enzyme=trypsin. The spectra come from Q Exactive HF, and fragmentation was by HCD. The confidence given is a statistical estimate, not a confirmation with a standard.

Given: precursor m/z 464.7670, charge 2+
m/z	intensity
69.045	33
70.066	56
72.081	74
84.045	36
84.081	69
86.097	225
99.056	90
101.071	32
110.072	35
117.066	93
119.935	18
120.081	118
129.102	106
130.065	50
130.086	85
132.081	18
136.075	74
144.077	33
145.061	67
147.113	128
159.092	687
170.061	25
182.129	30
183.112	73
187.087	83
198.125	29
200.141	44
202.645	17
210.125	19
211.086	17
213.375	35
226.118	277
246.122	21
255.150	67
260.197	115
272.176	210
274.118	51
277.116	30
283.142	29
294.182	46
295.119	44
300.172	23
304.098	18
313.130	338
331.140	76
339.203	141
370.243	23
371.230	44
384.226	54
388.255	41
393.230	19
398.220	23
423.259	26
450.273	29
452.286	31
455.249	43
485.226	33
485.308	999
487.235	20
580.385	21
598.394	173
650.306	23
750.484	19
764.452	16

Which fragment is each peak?
- 147.113: y1 +K
- 260.197: y2 +I
- 388.255: y3 +Q
- 485.308: y4 +P
- 598.394: y5 +I
- 145.061: b2 +GS
- 331.140: b3 +W
- 129.102: y1-18
- 130.086: y1-17
- 370.243: y3-18
- 371.230: y3-17
- 384.226: y6-17^2+
- 313.130: b3-18
- 117.066: a2
- 198.125: internal PQ-28
- 226.118: internal PQ
- 246.122: internal SW-28
- 272.176: internal WI-28
- 274.118: internal SW
- 300.172: internal WI
- 339.203: internal IPQ
- 452.286: internal IPQI
- 70.066: imm. P
- 84.045: imm. Q-17
- 84.081: imm. K-17
- 86.097: imm. L/I
- 101.071: imm. Q
- 159.092: imm. W

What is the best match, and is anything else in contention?
GSWIPQIK
ID confidence: firm, 99%
Not ruled out: nothing close

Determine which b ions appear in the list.
b2 and b3.

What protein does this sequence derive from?
Sortilin N-terminal domain-containing protein (SAMN05192545_0989, A0ABY0U926, Maribacter dokdonensis), residues 604 to 611; it is shared, with other genes numbering 1.

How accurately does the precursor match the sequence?
theoretical_mz=464.7662; error=+1.8 ppm.

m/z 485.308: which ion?
That's y4 at m/z 485.308, in other words the last 4 residues (PQIK), charge 1+.